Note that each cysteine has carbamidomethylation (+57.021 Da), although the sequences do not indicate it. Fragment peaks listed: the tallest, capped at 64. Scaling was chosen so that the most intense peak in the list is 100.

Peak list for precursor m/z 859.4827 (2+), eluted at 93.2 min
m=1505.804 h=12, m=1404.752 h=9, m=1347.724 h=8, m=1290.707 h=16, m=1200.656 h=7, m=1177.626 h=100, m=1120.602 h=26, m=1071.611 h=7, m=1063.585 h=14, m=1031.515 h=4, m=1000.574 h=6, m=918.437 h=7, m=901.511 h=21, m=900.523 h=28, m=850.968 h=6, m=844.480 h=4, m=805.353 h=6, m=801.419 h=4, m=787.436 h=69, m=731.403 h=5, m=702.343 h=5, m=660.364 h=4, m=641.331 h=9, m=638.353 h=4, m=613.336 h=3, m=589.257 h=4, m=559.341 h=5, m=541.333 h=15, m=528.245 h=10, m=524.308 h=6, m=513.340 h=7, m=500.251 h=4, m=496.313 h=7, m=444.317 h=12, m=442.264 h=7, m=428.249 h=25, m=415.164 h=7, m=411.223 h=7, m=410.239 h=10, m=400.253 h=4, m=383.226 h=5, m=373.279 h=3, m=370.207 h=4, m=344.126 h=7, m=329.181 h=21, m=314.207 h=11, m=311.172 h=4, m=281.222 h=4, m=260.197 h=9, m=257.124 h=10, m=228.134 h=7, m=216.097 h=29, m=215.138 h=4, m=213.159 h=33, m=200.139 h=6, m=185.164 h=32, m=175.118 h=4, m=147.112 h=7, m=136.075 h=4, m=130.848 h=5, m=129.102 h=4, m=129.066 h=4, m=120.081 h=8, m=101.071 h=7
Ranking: {"VITNLGGYLPMDAILK": 0.99}
Mods: none; Formula: C79H132N18O22S; Precursor error: +1.4 ppm; Bond coverage: 13 of 15; Stretches of unproven order: V1-I2, P10-M11
Annotation:
mz,ion
129.102,y1-H2O
136.075,imm Y
147.112,y1
185.164,a2
200.139,int(NL-CO)
213.159,b2
215.138,int(IT)
216.097,int(TN)
228.134,int(NL)
260.197,y2
311.172,int(ITN-H2O)
314.207,b3
329.181,int(ITN)
344.126,int(PMD)
373.279,y3
400.253,a4
410.239,b4-H2O
411.223,b4-NH3
415.164,int(PMDA)
428.249,b4
442.264,int(ITNL)
444.317,y4
513.340,a5
524.308,b5-NH3
528.245,int(PMDAI)
541.333,b5
559.341,y5
638.353,b7-NH3
641.331,int(PMDAIL)
787.436,y7
801.419,b8-NH3
850.968,p-NH3^2
900.523,y8
1063.585,y9
1120.602,y10
1177.626,y11
1290.707,y12
1404.752,y13
1505.804,y14

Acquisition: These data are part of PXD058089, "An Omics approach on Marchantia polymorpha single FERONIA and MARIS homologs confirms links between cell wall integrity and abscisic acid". Taxon: Marchantia polymorpha. Recorded for this sample: run type: fraction series; material: thallus with rhizoids; pooled conditions: Tak-1, Tak-2, Mpfer-1, Mpmri-1; extract: strong cation exchange fractionation; fraction: SCX fraction 7. Digestion protease: trypsin. Fragmentation by HCD; spectra measured on Q Exactive Plus.